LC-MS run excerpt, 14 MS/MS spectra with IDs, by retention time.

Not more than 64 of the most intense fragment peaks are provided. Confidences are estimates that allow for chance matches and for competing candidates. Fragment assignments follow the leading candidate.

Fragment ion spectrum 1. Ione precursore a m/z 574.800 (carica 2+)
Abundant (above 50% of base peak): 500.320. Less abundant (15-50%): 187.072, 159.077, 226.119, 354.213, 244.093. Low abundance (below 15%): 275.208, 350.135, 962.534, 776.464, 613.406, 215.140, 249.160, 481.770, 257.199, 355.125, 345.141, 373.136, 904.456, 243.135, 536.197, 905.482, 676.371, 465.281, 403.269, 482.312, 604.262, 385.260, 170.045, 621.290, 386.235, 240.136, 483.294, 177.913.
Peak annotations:
275.21,y2
403.27,y3
500.32,y4
613.41,y5
776.46,y6
962.53,y8
481.77,y8++
187.07,b2
244.09,b3
373.14,b4
536.20,b5
257.20,y2-H2O
385.26,y3-H2O
482.31,y4-H2O
483.29,y4-NH3
355.13,b4-H2O
159.08,a2
345.14,a4
226.12,internal PQ
350.14,internal GEY
354.21,internal PQK
Ranked matches:
#1 GEGEYIPQKK	0.99
Mods: none
Intensity explained: 89%
Backbone bonds with an ion: 7 of 9
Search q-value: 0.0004
Stretches of unproven order: G1-E2

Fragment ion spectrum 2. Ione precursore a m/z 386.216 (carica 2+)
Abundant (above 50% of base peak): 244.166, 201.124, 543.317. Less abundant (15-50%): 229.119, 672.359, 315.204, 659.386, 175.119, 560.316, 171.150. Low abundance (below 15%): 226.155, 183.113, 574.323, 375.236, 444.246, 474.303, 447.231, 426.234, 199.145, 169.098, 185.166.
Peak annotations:
244.17,y2
315.20,y3
444.25,y4
543.32,y5
672.36,y6
229.12,b2
226.16,y2-H2O
426.23,y4-H2O
201.12,a2
169.10,internal AP
Ranked matches:
#1 VEVEAPK	0.99
Mods: none
Intensity explained: 74%
Backbone bonds with an ion: 5 of 6
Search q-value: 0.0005
Stretches of unproven order: P6-K7

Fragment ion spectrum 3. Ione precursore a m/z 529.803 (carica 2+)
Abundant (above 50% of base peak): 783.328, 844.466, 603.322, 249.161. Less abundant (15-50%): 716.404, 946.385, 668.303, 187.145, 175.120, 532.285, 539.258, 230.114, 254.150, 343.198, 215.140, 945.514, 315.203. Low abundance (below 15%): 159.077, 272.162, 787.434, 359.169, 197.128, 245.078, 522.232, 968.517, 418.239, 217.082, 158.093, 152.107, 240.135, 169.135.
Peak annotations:
175.12,y1
418.24,y4
532.29,y5
603.32,y6
716.40,y7
844.47,y9
945.51,y10
215.14,b2
272.16,b3
343.20,b4
158.09,y1-NH3
197.13,b2-H2O
254.15,b3-H2O
187.15,a2
315.20,a4
159.08,internal TG
230.11,internal TGA
Ranked matches:
#1 LTGAIANTAAR	0.99
Mods: none
Intensity explained: 59%
Backbone bonds with an ion: 8 of 10
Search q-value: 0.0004
Stretches of unproven order: T8-A10

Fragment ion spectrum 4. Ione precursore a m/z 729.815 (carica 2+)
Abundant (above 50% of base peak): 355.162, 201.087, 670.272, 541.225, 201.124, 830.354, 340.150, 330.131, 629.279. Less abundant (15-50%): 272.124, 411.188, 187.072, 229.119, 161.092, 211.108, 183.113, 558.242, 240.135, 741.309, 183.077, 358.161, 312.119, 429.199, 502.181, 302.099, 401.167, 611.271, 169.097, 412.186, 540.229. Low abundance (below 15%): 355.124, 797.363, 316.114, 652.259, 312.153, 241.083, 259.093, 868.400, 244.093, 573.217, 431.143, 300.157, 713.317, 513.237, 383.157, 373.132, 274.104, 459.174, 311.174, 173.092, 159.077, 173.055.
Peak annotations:
161.09,y2
830.35,y9
229.12,b2
358.16,b3
429.20,b4
558.24,b5
629.28,b6
797.36,b8
868.40,b9
272.12,y3-H2O
401.17,y4-H2O
573.22,y6-H2O
211.11,b2-H2O
340.15,b3-H2O
411.19,b4-H2O
540.23,b5-H2O
611.27,b6-H2O
201.12,a2
159.08,internal AD-CO
169.10,internal AP
173.06,internal DG
173.09,internal EA-CO
183.08,internal EA-H2O
187.07,internal AD
201.09,internal EA
240.14,internal APA
241.08,internal EE-H2O
244.09,internal ADG
259.09,internal EE
300.16,internal VEA
302.10,internal DGE
311.17,internal APAA
312.12,internal EAE-H2O
316.11,internal GEE
330.13,internal EAE
355.16,internal PAAD
412.19,internal PAADG
431.14,internal DGEE
541.23,internal PAADGE
Ranked matches:
#1 EVEAEAPAADGEEAA	0.99
Mods: none
Intensity explained: 82%
Backbone bonds with an ion: 8 of 14
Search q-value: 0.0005
Stretches of unproven order: E1-V2, P7-A8, D10-E13

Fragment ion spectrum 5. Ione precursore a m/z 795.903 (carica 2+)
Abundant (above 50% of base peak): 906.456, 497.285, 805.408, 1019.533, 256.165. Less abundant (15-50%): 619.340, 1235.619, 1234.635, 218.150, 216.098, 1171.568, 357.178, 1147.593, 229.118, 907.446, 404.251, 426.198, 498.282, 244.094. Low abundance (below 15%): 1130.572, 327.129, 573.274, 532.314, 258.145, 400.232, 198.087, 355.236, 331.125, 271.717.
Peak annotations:
218.15,y2
404.25,y4
532.31,y5
619.34,y6
805.41,y8
906.46,y9
1019.53,y10
1147.59,y11
1234.64,y12
229.12,b2
357.18,b3
1130.57,y11-NH3
426.20,b4-H2O
198.09,internal QS-H2O
216.10,internal QS
244.09,internal DQ
258.15,internal SVA
331.13,internal DQS
Ranked matches:
#1 IDQSQLTGESQSVAK	0.99
Mods: none
Intensity explained: 66%
Backbone bonds with an ion: 10 of 14
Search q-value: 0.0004
Stretches of unproven order: I1-D2, G8-E9, S12-V13, A14-K15

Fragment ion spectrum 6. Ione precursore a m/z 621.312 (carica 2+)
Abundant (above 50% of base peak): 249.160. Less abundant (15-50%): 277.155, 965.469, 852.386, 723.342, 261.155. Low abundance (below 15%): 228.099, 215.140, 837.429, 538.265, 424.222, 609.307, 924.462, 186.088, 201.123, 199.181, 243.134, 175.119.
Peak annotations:
261.16,y2
424.22,y3
538.27,y4
609.31,y5
723.34,y6
852.39,y7
965.47,y8
277.16,b2
249.16,a2
186.09,internal NA
215.14,internal LE-CO
243.13,internal LE
Ranked matches:
#1 LYLENANYNK	0.99
Mods: none
Intensity explained: 89%
Backbone bonds with an ion: 7 of 9
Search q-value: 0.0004
Stretches of unproven order: L1-Y2, N9-K10

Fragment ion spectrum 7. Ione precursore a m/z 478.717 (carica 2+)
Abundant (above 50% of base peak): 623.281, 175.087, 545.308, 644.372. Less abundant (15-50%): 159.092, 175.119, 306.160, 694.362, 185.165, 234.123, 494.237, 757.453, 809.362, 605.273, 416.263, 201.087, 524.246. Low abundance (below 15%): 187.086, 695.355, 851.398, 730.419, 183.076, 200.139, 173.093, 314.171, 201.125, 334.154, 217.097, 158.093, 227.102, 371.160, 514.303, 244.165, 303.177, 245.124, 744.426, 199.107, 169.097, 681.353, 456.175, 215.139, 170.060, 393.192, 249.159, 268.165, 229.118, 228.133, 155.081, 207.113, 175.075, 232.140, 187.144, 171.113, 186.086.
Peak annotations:
175.12,y1
393.19,y3
494.24,y4
623.28,y5
809.36,y6
334.15,b2
158.09,y1-NH3
245.12,y2-NH3
605.27,y5-H2O
306.16,a2
159.09,immonium W
Ranked matches:
#1 FWETMSR	0.99
Mods: none
Intensity explained: 35%
Backbone bonds with an ion: 5 of 6
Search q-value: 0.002
Stretches of unproven order: M5-S6

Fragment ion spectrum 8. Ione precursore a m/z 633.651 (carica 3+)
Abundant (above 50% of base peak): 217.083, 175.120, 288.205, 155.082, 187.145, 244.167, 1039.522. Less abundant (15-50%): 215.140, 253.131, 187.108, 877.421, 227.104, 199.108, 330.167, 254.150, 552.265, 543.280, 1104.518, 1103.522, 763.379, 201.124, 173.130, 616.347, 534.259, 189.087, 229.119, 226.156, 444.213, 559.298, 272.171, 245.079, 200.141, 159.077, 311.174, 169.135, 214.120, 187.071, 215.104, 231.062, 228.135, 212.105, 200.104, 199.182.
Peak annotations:
175.12,y1
288.21,y2
616.35,y5
763.38,y6
877.42,y7
1103.52,y9
552.27,y9++
217.08,b2
543.28,b5
1039.52,y9-CH4SO
189.09,a2
254.15,internal PGV
1104.52,y9 13C
Ranked matches:
#1 TDVNLPGVPENM(ox)AQEIR	0.99
Mods: oxidation on M12
Intensity explained: 42%
Backbone bonds with an ion: 8 of 16
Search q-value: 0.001
Stretches of unproven order: T1-D2, V3-L5, P6-V8, P9-E10, A13-E15

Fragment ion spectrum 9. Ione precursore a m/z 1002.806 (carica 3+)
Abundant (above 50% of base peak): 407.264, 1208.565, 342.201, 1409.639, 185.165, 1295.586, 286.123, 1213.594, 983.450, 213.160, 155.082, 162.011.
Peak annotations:
407.26,y3
1208.57,y10
1295.59,y11
1409.64,y12
213.16,b2
342.20,b3
1213.59,b11
185.17,a2
155.08,internal PG
286.12,internal PGM
Ranked matches:
#1 VLEVNEALTDEPGMVNSNAEDDAWFIK	0.90
Mods: none
Intensity explained: 87%
Backbone bonds with an ion: 7 of 26
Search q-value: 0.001
Stretches of unproven order: V1-L2, V4-E11, P12-V15, N18-W24, F25-K27

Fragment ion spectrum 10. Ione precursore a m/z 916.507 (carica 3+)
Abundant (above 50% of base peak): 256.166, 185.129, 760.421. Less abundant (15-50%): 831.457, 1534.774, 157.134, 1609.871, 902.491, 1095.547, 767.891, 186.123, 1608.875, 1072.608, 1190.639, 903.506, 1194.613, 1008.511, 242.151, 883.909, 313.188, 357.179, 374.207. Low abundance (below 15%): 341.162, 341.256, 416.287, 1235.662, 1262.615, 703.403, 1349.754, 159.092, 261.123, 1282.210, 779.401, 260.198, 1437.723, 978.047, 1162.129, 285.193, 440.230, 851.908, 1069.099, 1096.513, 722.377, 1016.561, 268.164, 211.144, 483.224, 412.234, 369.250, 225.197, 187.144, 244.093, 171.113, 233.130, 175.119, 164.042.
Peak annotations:
260.20,y2
416.29,y4
703.40,y7
760.42,y8
831.46,y9
902.49,y10
1072.61,y12
1235.66,y13
1608.88,y16
1282.21,y27++
185.13,b2
256.17,b3
369.25,b4
341.26,y3-H2O
1016.56,y21-NH3++
157.13,a2
171.11,internal LG
186.12,internal GK
233.13,internal PY-CO
242.15,internal ALG
244.09,internal GAD
261.12,internal PY
285.19,internal VGK
313.19,internal ALGA
357.18,internal LGAD
374.21,internal PYL
1609.87,y16 13C
Ranked matches:
#1 ALALGADSVGVGKPYLYGLAAGGTEGVIK	0.90
Mods: none
Intensity explained: 63%
Backbone bonds with an ion: 12 of 28
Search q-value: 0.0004
Stretches of unproven order: A1-L2, G5-K13, P14-L16, G18-L19, G23-E25, G26-V27, I28-K29

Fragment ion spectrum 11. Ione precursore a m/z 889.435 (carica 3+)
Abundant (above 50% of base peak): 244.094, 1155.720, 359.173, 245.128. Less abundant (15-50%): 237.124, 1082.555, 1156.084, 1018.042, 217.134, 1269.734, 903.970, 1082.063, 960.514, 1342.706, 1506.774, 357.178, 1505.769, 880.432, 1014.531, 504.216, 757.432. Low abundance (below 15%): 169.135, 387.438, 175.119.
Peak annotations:
757.43,y7
1014.53,y9
1342.71,y12
1505.77,y13
903.97,y16++
960.51,y17++
1082.06,y19++
244.09,b2
357.18,b3
504.22,b4
1082.56,y19++ 13C
1506.77,y13 13C
Ranked matches:
#1 DQLM(ox)ENLTSLYQSIEQNRPSGVK	0.90
Mods: oxidation on M4
Intensity explained: 45%
Backbone bonds with an ion: 9 of 22
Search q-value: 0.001
Stretches of unproven order: D1-Q2, E5-N6, T8-L10, Q12-I14, E15-Q16, N17-K23

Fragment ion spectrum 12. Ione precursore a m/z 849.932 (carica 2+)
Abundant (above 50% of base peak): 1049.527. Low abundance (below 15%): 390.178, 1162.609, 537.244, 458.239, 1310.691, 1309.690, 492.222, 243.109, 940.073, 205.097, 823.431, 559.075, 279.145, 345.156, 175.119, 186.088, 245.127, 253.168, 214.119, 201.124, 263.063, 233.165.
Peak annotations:
175.12,y1
823.43,y7
1049.53,y9
1162.61,y10
1309.69,y11
205.10,b2
390.18,b4
537.24,b5
186.09,internal GQ
201.12,internal LS
243.11,internal GGQ
1310.69,y11 13C
Ranked matches:
#1 FGGQFIPETLSEAFR	0.90
Mods: none
Intensity explained: 79%
Backbone bonds with an ion: 6 of 14
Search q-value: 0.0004
Stretches of unproven order: F1-G2, G3-Q4, P7-E8, T9-F14

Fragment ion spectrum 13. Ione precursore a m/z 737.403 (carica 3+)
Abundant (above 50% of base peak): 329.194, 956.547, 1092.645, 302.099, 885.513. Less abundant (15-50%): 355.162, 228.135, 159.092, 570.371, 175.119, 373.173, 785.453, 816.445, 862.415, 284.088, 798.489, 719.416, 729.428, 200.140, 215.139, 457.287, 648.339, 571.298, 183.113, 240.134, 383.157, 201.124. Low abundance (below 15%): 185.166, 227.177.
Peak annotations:
175.12,y1
329.19,y3
457.29,y4
570.37,y5
798.49,y7
885.51,y8
956.55,y9
302.10,b3
719.42,y14-H2O++
284.09,b3-H2O
383.16,b4-H2O
200.14,internal VQ-CO
227.18,internal LL
228.14,internal VQ
Ranked matches:
#1 EGDVQLLGSELLASEVLKPGR	0.90
Mods: none
Intensity explained: 59%
Backbone bonds with an ion: 8 of 20
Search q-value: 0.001
Stretches of unproven order: E1-D3, V4-L12, E15-V16, P19-G20

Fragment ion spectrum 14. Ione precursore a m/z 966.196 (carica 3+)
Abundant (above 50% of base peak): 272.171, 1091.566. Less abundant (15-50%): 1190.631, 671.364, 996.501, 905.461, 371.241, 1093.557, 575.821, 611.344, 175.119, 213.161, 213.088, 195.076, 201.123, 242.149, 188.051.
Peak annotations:
175.12,y1
272.17,y2
371.24,y3
671.36,y5
905.46,y7
1091.57,y9
1190.63,y10
213.16,b2
242.15,internal GLA
Ranked matches:
#1 VLIGGVQSPEGLAAAETLVSVYANWVPR	0.90
Mods: none
Intensity explained: 67%
Backbone bonds with an ion: 8 of 27
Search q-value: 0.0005
Stretches of unproven order: V1-L2, I3-L18, S20-V21, Y22-A23, N24-W25

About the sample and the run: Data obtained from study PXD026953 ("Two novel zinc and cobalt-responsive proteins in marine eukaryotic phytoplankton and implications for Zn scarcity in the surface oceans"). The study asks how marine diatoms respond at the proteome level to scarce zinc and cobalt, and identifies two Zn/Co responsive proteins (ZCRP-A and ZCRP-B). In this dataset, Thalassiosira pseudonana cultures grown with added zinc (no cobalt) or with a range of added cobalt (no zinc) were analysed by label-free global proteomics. Sample details: organism: Thalassiosira pseudonana; strain: CCMP1335; material: whole cells; treatment: cobalt added (no zinc); time: log phase; medium: EDTA-buffered trace metal seawater medium. Proteolysis was carried out with trypsin. Acquired on Q Exactive.